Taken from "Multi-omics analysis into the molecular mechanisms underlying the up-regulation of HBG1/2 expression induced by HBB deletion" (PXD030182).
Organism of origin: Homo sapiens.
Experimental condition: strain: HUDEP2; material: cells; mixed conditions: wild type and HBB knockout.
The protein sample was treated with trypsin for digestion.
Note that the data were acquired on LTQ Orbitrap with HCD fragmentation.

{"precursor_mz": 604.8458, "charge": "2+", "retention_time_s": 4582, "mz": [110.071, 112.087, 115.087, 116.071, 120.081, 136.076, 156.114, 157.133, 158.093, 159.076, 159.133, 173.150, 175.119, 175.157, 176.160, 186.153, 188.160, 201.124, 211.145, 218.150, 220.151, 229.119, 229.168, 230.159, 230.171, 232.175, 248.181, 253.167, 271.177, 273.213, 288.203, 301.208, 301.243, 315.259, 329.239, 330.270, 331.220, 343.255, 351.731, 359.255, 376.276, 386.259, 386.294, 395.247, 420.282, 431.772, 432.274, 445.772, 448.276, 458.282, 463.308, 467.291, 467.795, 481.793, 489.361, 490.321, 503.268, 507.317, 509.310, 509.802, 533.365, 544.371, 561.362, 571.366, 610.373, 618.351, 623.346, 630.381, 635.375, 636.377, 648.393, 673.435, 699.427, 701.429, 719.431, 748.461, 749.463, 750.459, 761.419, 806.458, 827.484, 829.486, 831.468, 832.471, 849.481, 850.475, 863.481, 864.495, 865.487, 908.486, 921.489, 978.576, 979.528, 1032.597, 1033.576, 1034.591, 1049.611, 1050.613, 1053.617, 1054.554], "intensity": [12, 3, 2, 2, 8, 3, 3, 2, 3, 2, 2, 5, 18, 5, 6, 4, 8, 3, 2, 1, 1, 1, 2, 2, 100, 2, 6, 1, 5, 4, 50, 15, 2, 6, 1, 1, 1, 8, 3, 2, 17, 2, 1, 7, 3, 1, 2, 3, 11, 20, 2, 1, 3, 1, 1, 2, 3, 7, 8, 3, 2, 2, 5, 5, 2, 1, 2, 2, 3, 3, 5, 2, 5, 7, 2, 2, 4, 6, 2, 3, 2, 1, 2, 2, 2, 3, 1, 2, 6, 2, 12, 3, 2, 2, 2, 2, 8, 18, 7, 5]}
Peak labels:
mz,ion
112.087,Imm-R-NH3
120.081,Imm-F
158.093,y1-NH3
175.119,y1
230.171,tag ion
271.177,y2-NH3
273.213,a1
288.203,y2
301.208,b1
420.282,a2
448.276,b2
533.365,a3
561.362,b3
630.381,b4-H2O
648.393,b4
719.431,b5
761.419,y7
806.458,b6
908.486,y8
921.489,b7
Possible identities:
#1 [+229.1629]-AFLSASDLR 0.99
Mods: a TMT 6/10/11-plex tag on the N-terminus | Chemical formula: C51[13C]4H90N13[15N]O16 | Mass error: +0.6 ppm | Matched intensity: 46% | Protein's organism: Homo sapiens | Observed mass: 1207.677 Da